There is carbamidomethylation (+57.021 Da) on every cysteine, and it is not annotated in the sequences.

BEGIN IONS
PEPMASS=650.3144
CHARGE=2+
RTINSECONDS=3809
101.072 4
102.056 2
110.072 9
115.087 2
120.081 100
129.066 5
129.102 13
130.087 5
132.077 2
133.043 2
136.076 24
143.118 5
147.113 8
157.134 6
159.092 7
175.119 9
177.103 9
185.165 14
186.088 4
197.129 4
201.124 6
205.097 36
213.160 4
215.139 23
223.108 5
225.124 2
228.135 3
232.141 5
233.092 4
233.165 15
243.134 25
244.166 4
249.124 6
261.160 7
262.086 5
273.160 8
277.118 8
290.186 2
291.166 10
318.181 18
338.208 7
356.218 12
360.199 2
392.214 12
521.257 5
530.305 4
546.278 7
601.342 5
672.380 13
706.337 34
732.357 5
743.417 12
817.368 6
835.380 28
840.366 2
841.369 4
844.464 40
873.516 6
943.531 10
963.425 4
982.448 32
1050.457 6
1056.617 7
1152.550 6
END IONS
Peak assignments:
- y1 +K, 147.11
- y3 +GS, 291.17
- y4 +T, 392.21
- y5 +E, 521.26
- y7 +GQ, 706.34
- y8 +E, 835.38
- y9 +F, 982.45
- y11 +GL, 1152.55
- b2 +FG, 205.10
- b3 +L, 318.18
- y1-H2O, 129.10
- y1-NH3, 130.09
- y8-H2O, 817.37
- a2, 177.10
- a3, 290.19
- int. GQ, 186.09
- int. LF-CO, 233.17
- int. FE-CO, 249.12
- int. LF, 261.16
- int. FE, 277.12
- imm. Q, 101.07
- imm. E, 102.06
- imm. F, 120.08
Match: FGLFEGQETGSK, confident
Chemical formula: C58H86N14O20; Mass error: -0.0 ppm; Share of listed intensity explained: 53%; Cleavages seen: 9 of 11; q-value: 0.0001; Neutral mass: 1298.614 Da; Stretches of unproven order: G6-Q7, G10-S11
Probably co-isolated: EILVTAAAQGIGR (2+, m/z 649.88): y1 175.12, y2 232.14, b2 243.13, b3 356.22, y5 530.31, y6 601.34, y7 672.38, y8 743.42, y9 844.46, y10 943.53, y11 1056.62

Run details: Proteolysis was carried out with trypsin. Data acquired on Q Exactive.